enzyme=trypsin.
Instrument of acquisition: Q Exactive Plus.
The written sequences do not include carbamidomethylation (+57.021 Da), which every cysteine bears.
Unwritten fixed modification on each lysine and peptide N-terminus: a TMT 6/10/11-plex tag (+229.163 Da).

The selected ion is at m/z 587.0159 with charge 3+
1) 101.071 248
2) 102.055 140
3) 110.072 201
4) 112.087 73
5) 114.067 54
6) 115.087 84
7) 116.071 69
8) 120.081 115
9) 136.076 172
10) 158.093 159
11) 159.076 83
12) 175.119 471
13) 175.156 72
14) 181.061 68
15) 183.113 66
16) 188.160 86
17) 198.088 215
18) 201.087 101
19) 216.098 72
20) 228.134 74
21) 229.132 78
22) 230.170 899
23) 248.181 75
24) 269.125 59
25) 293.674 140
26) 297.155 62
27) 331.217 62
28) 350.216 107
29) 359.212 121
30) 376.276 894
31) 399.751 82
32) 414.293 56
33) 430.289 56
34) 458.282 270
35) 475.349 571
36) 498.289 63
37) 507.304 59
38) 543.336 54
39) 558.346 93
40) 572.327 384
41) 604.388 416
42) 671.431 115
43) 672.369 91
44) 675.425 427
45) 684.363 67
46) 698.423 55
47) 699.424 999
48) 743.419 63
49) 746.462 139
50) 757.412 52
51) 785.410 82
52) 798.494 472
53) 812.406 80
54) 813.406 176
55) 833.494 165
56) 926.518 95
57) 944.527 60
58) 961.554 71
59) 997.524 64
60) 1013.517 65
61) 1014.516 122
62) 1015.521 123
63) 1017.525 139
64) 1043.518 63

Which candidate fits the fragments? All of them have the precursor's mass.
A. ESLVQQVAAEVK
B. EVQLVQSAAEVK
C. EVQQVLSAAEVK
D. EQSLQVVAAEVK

B, peptide EVQLVQSAAEVK.

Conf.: very high
Ions assigned:
ion	m/z
y(1)	376.276
y(2)	475.349
y(3)	604.388
y(4)	675.425
y(5)	746.462
y(6)	833.494
y(7)	961.554
b(1)	359.212
b(2)	458.282
b(4)	699.424
b(5)	798.494
y(7)-NH3	944.527
a(1)	331.217
a(2)	430.289
a(3)	558.346
a(4)	671.431
internal-SA	159.076
internal-QS-H2O	198.088
internal-AE	201.087
internal-QS	216.098
internal-VQ	228.134
imm(Q)	101.071
imm(E)	102.055
intact tag	230.170